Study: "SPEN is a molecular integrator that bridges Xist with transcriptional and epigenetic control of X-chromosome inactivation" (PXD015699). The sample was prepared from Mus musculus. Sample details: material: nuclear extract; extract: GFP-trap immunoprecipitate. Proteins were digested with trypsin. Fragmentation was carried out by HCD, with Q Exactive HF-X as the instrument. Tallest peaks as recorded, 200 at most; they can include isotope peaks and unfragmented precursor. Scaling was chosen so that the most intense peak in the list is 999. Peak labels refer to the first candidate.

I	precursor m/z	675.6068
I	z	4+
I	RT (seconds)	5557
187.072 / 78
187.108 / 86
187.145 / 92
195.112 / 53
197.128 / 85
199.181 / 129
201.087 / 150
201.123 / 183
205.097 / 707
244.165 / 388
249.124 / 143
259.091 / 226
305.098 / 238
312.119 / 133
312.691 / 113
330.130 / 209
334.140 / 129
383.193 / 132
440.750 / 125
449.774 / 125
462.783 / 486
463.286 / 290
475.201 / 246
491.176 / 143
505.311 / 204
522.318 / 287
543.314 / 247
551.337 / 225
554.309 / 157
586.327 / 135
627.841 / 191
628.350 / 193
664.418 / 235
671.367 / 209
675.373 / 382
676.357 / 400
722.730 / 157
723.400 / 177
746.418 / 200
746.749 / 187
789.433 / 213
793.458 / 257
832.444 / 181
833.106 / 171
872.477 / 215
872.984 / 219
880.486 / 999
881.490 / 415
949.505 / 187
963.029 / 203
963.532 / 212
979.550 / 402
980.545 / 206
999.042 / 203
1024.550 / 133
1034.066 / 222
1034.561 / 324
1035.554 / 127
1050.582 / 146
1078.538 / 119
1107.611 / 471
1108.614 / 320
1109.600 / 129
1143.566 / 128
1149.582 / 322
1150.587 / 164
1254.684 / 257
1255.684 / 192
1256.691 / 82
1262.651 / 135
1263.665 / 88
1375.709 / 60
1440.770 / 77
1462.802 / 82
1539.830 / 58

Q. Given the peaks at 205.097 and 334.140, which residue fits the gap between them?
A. The spacing of 129.043 matches glutamate (E), whose residue mass is 129.043.

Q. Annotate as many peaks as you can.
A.
- y4, 551.34
- y5 +L, 664.42
- y6 +E, 793.46
- y7 +S, 880.49
- y7^2+, 440.75
- y8 +V, 979.55
- y9 +A, 1050.58
- y10 +G, 1107.61
- y10^2+, 554.31
- y11 +F, 1254.68
- y11^2+, 627.84
- y13 +SV, 1440.77
- y14 +V, 1539.83
- y18^2+, 963.03
- y20^2+ +AA, 1034.07
- y21^3+ +V, 722.73
- y22^3+ +A, 746.42
- y23^3+ +E, 789.43
- y24^3+ +E, 832.44
- b2 +GF, 205.10
- b3 +E, 334.14
- internal VS, 187.11
- internal EA, 201.09
- internal FT, 249.12
- internal EE, 259.09
- internal EEA-H2O, 312.12
- internal EEA, 330.13
- y22^3+ isotope, 746.75
- y7 isotope, 881.49
- y18^2+ isotope, 963.53
- y8 isotope, 980.55
- y20^2+ isotope, 1034.56
- y10 isotope, 1108.61
- y11 isotope, 1255.68
- y11 2nd isotope, 1256.69

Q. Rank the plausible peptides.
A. GFEEAVAAGAKEVSVFGAVSELFTRK - high, 99%

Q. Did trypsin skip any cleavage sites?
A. Missed cleavage count: 2; located after K11 and R25.

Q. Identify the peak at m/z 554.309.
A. The ion at m/z 554.309 is y10^2+, corresponding to the last 10 residues (GAVSELFTRK), charge 2+.